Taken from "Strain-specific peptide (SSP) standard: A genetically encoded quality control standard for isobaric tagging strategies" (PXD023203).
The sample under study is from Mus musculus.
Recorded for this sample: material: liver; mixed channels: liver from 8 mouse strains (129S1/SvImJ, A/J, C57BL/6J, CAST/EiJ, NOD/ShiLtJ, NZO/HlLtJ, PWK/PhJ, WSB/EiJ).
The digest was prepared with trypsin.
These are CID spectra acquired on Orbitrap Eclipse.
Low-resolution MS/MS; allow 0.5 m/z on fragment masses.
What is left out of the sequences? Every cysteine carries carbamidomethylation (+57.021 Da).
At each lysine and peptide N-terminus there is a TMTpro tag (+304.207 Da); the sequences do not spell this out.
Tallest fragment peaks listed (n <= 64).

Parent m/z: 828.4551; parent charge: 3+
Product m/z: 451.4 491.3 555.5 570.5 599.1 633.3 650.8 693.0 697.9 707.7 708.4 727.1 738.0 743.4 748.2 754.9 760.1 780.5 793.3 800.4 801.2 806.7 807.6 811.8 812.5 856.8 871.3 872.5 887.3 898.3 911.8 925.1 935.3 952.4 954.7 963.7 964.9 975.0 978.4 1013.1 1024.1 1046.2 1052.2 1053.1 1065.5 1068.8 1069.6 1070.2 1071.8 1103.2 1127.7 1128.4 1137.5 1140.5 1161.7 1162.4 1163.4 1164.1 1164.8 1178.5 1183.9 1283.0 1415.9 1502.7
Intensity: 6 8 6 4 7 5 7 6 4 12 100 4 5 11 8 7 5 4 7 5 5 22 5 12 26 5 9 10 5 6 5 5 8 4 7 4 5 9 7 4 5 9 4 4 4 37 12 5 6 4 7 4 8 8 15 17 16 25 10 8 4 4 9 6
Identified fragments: 451.4: y1 +K, 743.4: y3 +YE, 872.5: y4 +E, 1068.8: y6 +PV, 1502.7: y10, 491.3: b3++ +KT(fo)D, 1137.5: b5 +GV, 650.8: b6++ +Y, 1415.9: b7 +D, 708.4: b7++, 806.7: b9++ +PV, 871.3: b10++ +E, 963.7: b3-H2O, 748.2: b8-H2O++
Possible sequences:
#1 KT(fo)DGVYDPVEYEK	fairly confident
PTMs: formylation on T2
Calculated mass: 2482.3413 Da
Mass error: +0.9 ppm
Share of listed intensity explained: 40%
Bond coverage: 7 of 12
From protein: Alpha-aminoadipic semialdehyde synthase, mitochondrial (Aass, Q99K67)
Residues: 274-286
Protein's organism: Mus musculus
Precursor neutral mass: 2482.343 Da
Stretches of unproven order: K1-D3, G4-V5, P8-V9, Y11-E12